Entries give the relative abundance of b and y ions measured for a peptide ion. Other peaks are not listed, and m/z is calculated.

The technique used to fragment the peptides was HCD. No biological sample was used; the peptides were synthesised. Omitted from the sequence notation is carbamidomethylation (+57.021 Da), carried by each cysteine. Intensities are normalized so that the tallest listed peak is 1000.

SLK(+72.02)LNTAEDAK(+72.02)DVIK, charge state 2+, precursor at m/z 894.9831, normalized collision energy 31
(147.11 179) = y1
(201.12 208) = b2
(260.20 123) = y2
(359.27 69) = y3
(401.24 1000) = b3
(465.25 1) = b8 2+
(474.29 146) = y4
(495.26 5) = y8 2+
(514.32 123) = b4
(558.28 2) = b10 2+
(581.30 10) = y10 2+
(658.34 21) = b11 2+
(674.41 97) = y5
(729.41 38) = b6
(745.45 122) = y6
(765.39 49) = b13 2+
(794.93 39) = y13 2+
(860.47 91) = y7
(989.51 185) = y8
(1060.55 185) = y9
(1115.56 16) = b10
(1161.60 168) = y10
(1275.64 377) = y11
(1388.73 213) = y12
(1588.84 18) = y13

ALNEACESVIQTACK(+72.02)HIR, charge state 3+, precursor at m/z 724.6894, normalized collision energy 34
(175.12 1000) = y1
(185.13 927) = b2
(288.20 542) = y2
(299.17 490) = b3
(425.26 487) = y3
(428.21 231) = b4
(428.73 102) = y6 2+
(499.25 78) = b5
(625.38 339) = y4
(659.28 58) = b6
(994.47 110) = y16 2+
(999.47 146) = b17 2+
(1387.65 437) = b13

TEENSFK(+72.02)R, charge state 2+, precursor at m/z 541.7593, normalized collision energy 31
(175.12 527) = y1
(231.10 791) = b2
(305.17 31) = y4 2+
(360.14 98) = b3
(362.19 35) = y5 2+
(375.24 250) = y2
(491.24 3) = y7 2+
(522.30 218) = y3
(609.34 341) = y4
(723.38 491) = y5
(852.42 1000) = y6
(981.46 75) = y7

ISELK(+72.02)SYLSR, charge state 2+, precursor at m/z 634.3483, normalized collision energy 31
(175.12 1000) = y1
(201.12 614) = b2
(262.15 608) = y2
(322.19 18) = b5 2+
(330.17 506) = b3
(375.24 117) = y3
(413.23 70) = y6 2+
(443.25 66) = b4
(447.23 32) = b7 2+
(469.77 92) = y7 2+
(625.33 788) = y5
(825.45 616) = y6
(938.53 426) = y7
(1067.57 368) = y8
(1154.61 339) = y9

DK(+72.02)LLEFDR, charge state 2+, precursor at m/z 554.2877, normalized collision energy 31
(175.12 381) = y1
(290.15 74) = y2
(316.15 757) = b2
(340.17 43) = y5 2+
(429.23 333) = b3
(437.21 207) = y3
(496.77 3) = y7 2+
(542.32 20) = b4
(566.26 522) = y4
(671.36 3) = b5
(679.34 989) = y5
(792.43 1000) = y6

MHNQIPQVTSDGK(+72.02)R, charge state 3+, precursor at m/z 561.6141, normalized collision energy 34
(175.12 152) = y1
(192.08 13) = b3 2+
(256.11 24) = b4 2+
(269.11 250) = b2
(312.65 21) = b5 2+
(317.66 20) = y5 2+
(361.18 32) = b6 2+
(368.19 23) = y6 2+
(375.24 18) = y2
(383.15 103) = b3
(425.21 36) = b7 2+
(432.26 558) = y3
(474.74 9) = b8 2+
(511.21 521) = b4
(530.28 116) = y9 2+
(547.28 362) = y4
(624.29 805) = b5
(626.29 66) = b11 2+
(634.32 593) = y5
(721.35 48) = b6
(735.36 1000) = y6
(776.40 9) = y13 2+
(834.43 530) = y7
(849.40 205) = b7
(948.47 29) = b8
(962.49 101) = y8
(1059.54 107) = y9

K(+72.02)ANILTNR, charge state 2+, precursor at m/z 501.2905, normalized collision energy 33
(175.12 303) = y1
(272.16 196) = b2
(289.16 69) = y2
(386.20 280) = b3
(390.21 255) = y3
(499.29 66) = b4
(503.29 495) = y4
(616.38 286) = y5
(730.42 1000) = y6
(801.46 539) = y7

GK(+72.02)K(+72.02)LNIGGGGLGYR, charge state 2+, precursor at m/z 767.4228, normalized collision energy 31
(175.12 350) = y1
(258.14 337) = b2
(338.18 100) = y2
(395.20 206) = y3
(428.25 186) = b7 2+
(458.26 623) = b3
(482.25 8) = y10 2+
(538.80 17) = y11 2+
(565.31 53) = y5
(571.34 87) = b4
(622.33 33) = y6
(679.35 147) = y7
(680.37 125) = b13 2+
(685.39 106) = b5
(736.37 1000) = y8
(798.47 42) = b6
(849.46 245) = y9
(963.50 512) = y10
(969.54 5) = b9
(1026.56 28) = b10
(1076.58 405) = y11
(1276.70 140) = y12
(1359.73 5) = b13